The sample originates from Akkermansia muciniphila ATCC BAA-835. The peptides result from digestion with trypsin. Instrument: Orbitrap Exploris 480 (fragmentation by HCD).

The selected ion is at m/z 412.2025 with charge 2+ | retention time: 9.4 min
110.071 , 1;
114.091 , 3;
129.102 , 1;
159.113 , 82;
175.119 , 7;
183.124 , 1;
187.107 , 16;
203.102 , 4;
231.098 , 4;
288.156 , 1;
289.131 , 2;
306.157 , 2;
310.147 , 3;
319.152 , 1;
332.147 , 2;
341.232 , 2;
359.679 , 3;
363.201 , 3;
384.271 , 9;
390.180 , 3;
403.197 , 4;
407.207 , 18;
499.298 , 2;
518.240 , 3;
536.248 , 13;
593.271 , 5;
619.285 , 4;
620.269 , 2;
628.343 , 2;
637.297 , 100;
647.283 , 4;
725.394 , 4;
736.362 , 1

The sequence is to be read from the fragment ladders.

The precursor is at m/z 412.2025, its charge is 2+, and its neutral mass is 822.390 Da.

y ladder, read from the C-terminal end, beginning with water plus a proton (19.018):
y1 175.119: +156.101 = R
y2 306.157: +131.038 = M
y3 407.207: +101.050 = T
y4 536.248: +129.041 = E
y5 637.297: +101.049 = T
y6 736.362: +99.065 = V
MH+ - last y ion: 87.04 = S

b ladder as read from the N-terminus, with a proton (1.007) as the base:
b2 187.107: +186.100 = possibly S + V
b3 288.156: +101.049 = T
b5 518.240: +230.084 = possibly E + T
MH+ minus water minus the last b ion: 287.15 = possibly M + R

With a calculated mass of 822.391 Da, SVTETMR is the matched peptide.

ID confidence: confident, 99%
Identified fragments: 159.113 [a2] | 175.119 [y1] | 187.107 [b2] | 203.102 [int(TE-CO)] | 231.098 [int(TE)] | 288.156 [b3] | 289.131 [y2-NH3] | 306.157 [y2] | 310.147 [y5-H2O^2] | 319.152 [y5^2] | 332.147 [int(TET)] | 359.679 [y6-H2O^2] | 390.180 [y3-NH3] | 403.197 [precursor-H2O^2] | 407.207 [y3] | 518.240 [b5] | 536.248 [y4] | 619.285 [y5-H2O] | 620.269 [y5-NH3] | 637.297 [y5] | 736.362 [y6]